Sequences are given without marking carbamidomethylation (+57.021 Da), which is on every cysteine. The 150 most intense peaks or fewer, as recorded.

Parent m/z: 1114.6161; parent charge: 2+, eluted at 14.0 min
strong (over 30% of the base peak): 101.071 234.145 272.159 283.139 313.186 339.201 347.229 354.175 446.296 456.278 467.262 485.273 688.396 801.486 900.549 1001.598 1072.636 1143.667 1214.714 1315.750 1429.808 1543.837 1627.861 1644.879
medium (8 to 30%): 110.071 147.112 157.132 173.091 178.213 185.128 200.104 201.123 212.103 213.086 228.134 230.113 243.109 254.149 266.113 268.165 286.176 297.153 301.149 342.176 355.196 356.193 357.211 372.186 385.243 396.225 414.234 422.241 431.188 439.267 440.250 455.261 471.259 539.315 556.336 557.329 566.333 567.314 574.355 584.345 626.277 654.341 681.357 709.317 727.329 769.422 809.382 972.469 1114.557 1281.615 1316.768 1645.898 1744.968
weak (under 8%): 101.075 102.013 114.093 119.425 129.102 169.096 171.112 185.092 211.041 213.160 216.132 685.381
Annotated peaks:
mz,ion
801.49,y(7)
688.40,y(6)
1072.64,y(10)
1143.67,y(11)
1001.60,y(9)
1214.71,y(12)
467.26,b(5)-H2O
347.23,y(3)
485.27,b(5)
1644.88,y(16)
313.19,b(3)
283.14,AQT-H2O internal
900.55,y(8)
1627.86,y(16)-NH3
234.15,y(2)
101.07,imm(Q)
446.30,y(4)
1429.81,y(14)
272.16,TAV internal
1543.84,y(15)
1315.75,y(13)
230.11,QT internal
396.23,b(4)-H2O
414.23,b(4)
342.18,NQV internal
301.15,AQT internal
212.10,QT-H2O internal
185.13,b(2)
574.36,y(5)
372.19,AQTA internal
356.19,LNQ internal
200.10,AQ internal
243.11,NQ internal
557.33,y(5)-NH3
173.09,TA internal
584.35,b(6)
566.33,b(6)-H2O
385.24,ATVL internal
201.12,VT internal
567.31,b(6)-NH3
157.13,a(2)
147.11,y(1)
431.19,TNNT internal
254.15,TAV-H2O internal
455.26,VLNQ internal
556.34,y(5)-H2O
228.13,LN internal
685.38,b(7)
213.16,VL internal
216.13,y(2)-H2O
129.10,y(1)-H2O
171.11,AV internal
Ranking:
  LAQTAVTNNTAAATVLNQVLSK 0.99
Mods: none
Molecular formula: C95H166N28O33
Precursor error: +0.2 ppm
Intensity explained: 76%
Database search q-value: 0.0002

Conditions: Digestion protease: trypsin. Instrument for these spectra: Orbitrap Fusion Lumos.